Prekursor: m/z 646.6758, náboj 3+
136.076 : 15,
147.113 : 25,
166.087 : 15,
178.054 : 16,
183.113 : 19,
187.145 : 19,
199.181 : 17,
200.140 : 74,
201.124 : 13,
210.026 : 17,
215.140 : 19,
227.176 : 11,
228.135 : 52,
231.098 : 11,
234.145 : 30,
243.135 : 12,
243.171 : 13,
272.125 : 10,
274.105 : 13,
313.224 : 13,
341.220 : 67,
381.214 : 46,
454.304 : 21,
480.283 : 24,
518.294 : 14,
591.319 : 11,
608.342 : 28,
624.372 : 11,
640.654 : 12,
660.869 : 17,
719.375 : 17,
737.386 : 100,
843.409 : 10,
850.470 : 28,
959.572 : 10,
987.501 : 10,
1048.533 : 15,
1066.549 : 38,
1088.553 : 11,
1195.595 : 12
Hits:
1. NLLLSTTEDTIEQVFSK - 99%
Modifications: none; Theoretical neutral mass: 1936.9993 Da; Precursor error: +3.2 ppm; Matched intensity: 82%; Bonds covered: 13 of 16; Order taken from the database: N1-L2, S5-T7
Assigned peaks: y1 at 147.113; internal-LS-H2O at 183.113; internal-TI-CO at 187.145; internal-LL-CO at 199.181; a2 at 200.140; internal-LS at 201.124; internal-TI at 215.140; internal-LL at 227.176; b2 at 228.135; internal-TE at 231.098; y2 at 234.145; internal-IE at 243.135; a3 at 313.224; b3 at 341.220; y3 at 381.214; b4 at 454.304; y4 at 480.283; y5-NH3 at 591.319; y5 at 608.342; b6-H2O at 624.372; y6-H2O at 719.375; y6 at 737.386; y7 at 850.470; b9 at 987.501; y9-H2O at 1048.533; y9 at 1066.549; b10 at 1088.553; y10 at 1195.595

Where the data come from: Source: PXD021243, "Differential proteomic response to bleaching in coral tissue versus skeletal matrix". Sample conditions: organism: Montipora capitata; material: skeletal matrix; treatment: non-bleached. Proteolysis was carried out with trypsin. Acquisition details: instrument Q Exactive, fragmentation HCD.